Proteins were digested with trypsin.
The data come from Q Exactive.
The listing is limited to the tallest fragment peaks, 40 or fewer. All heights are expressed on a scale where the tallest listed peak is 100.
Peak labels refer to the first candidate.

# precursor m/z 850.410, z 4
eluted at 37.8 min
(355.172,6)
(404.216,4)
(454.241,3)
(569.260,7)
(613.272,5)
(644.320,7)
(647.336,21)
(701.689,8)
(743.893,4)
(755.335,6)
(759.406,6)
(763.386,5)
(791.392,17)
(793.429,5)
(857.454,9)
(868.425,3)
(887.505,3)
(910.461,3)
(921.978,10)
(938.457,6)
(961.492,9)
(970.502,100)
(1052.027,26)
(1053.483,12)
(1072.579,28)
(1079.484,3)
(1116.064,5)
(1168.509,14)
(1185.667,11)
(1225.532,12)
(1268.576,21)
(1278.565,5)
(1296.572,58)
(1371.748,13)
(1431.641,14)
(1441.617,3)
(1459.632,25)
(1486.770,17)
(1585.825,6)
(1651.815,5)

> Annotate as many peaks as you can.
404.22 → y4
759.41 → y7 +NQI
887.51 → y8 +K
1072.58 → y10 +GQ
1185.67 → y11 +I
1371.75 → y12 +W
1486.77 → y13 +D
743.89 → y13++
1585.83 → y14 +V
793.43 → y14++
857.45 → y15++ +Q
921.98 → y16++ +E
970.50 → y17++ +P
647.34 → y17+++
1052.03 → y18++ +Y
701.69 → y18+++
1116.06 → y20++ +GA
644.32 → b6
791.39 → b7 +F
938.46 → b8 +F
1053.48 → b9 +D
1168.51 → b10 +D
1225.53 → b11 +G
613.27 → b11++
1296.57 → b12 +A
1459.63 → b13 +Y
961.49 → y17-H2O++
1278.57 → b12-H2O
1441.62 → b13-H2O
910.46 → a8
1268.58 → a12
1431.64 → a13
569.26 → internal-PEQVD
755.34 → internal-PEQVDW

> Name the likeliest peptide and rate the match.
GGRPEFFFDDGAYPEQVDWIGQKNQIDAAK
Assignment confidence: 99%
Runners-up: none

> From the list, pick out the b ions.
b6, b7, b8, b9, b10, b11, b12 and b13.